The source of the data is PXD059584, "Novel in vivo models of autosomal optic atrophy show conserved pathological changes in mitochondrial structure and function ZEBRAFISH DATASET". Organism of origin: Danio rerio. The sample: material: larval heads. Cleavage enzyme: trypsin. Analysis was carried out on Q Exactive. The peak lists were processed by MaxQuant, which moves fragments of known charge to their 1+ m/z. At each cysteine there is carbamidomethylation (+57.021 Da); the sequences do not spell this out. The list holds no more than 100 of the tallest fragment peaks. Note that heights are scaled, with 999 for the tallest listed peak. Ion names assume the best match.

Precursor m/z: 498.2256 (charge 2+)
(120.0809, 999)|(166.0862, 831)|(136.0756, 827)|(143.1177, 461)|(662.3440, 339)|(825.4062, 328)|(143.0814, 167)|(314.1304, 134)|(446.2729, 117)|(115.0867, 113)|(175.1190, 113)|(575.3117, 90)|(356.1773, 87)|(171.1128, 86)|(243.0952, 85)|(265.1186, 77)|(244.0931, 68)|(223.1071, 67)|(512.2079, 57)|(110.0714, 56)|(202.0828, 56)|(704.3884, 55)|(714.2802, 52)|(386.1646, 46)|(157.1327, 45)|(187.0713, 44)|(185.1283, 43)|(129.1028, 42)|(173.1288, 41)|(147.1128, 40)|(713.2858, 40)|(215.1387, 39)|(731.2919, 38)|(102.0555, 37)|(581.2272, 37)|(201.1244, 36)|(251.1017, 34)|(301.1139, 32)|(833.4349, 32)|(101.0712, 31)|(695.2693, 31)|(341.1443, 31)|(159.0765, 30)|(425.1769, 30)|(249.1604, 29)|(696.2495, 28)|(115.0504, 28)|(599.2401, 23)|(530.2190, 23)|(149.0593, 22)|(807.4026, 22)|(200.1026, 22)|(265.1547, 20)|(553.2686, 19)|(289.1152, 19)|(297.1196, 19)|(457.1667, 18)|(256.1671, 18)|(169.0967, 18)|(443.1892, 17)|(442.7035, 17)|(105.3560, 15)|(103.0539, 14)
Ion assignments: immonium E = 102.0555 | a2 = 115.0867 | immonium F = 120.0809 | b2 = 143.0814 | y1 = 166.0862 | b3 = 200.1026 | int GGE = 244.0931 | y2 = 265.1547 | int SSN = 289.1152 | int GGEG = 301.1139 | b5 = 386.1646 | b6-H2O = 425.1769 | b6 = 443.1892 | b7-H2O = 512.2079 | b7 = 530.2190 | y5 = 553.2686 | b8-H2O = 599.2401 | b9-H2O = 713.2858 | b9 = 731.2919
Candidate: AAGGEGSSNVF - 99%
Modifications: none; Formula: C41H62N12O17; Calculated mass: 994.4356 Da; Precursor error: +1.1 ppm; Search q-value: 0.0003; Protein match: Myosin regulatory light chain 2, skeletal muscle isoform A (mylpfa, O93409); Position in protein: 10-20; Measured neutral mass: 994.437 Da